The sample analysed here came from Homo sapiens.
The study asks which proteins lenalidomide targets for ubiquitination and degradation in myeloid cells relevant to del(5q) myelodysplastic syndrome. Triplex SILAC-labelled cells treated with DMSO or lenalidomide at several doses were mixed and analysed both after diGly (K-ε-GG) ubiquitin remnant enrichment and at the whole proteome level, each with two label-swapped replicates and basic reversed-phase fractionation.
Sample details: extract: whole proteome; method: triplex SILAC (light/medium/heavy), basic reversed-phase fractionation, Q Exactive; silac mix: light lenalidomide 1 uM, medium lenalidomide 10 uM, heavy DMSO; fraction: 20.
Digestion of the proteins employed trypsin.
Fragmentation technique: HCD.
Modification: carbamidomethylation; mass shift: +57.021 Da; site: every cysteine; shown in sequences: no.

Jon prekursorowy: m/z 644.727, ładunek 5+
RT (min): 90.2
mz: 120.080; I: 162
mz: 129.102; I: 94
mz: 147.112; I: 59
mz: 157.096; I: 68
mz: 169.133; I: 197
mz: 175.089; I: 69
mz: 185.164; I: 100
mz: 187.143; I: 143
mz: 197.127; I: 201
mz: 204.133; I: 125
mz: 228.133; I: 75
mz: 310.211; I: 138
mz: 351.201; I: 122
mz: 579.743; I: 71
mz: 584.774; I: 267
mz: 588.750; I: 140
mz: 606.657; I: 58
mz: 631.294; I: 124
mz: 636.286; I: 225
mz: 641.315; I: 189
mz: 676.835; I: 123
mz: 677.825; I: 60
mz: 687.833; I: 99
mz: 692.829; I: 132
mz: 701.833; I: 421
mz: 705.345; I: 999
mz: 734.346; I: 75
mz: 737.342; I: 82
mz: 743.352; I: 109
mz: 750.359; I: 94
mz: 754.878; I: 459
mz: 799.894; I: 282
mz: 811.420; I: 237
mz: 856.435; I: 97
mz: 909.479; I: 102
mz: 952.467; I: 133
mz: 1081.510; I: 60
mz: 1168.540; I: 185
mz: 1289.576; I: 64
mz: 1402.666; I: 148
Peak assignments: 147.11 y1 | 204.13 y2 | 351.20 y3 | 737.34 y6 | 952.47 y8 | 1081.51 y9 | 1168.54 y10 | 584.77 y10^2 | 641.32 y11^2 | 676.84 y12^2 | 705.35 y13^2 | 754.88 y14^2 | 811.42 y15^2 | 909.48 y17^2 | 606.66 y17^3 | 588.75 b10^2 | 1289.58 b11 | 1402.67 b12 | 701.83 b12^2 | 750.36 b13^2 | 799.89 b14^2 | 856.44 b15^2 | 129.10 y1-H2O | 579.74 b10-H2O^2 | 636.29 b11-H2O^2 | 692.83 b12-H2O^2 | 175.09 a2 | 157.10 internal-VG | 169.13 internal-PV-CO | 197.13 internal-PV | 228.13 internal-VGA | 310.21 internal-IPV | 120.08 imm. F
Sequence: AMESHKDEFTIIPVLVGALSESKEQEFGK (prob. 99%)
Calculated mass: 3218.6169 Da
Matched intensity: 89%
Organism: Homo sapiens
Neutral mass: 3218.599 Da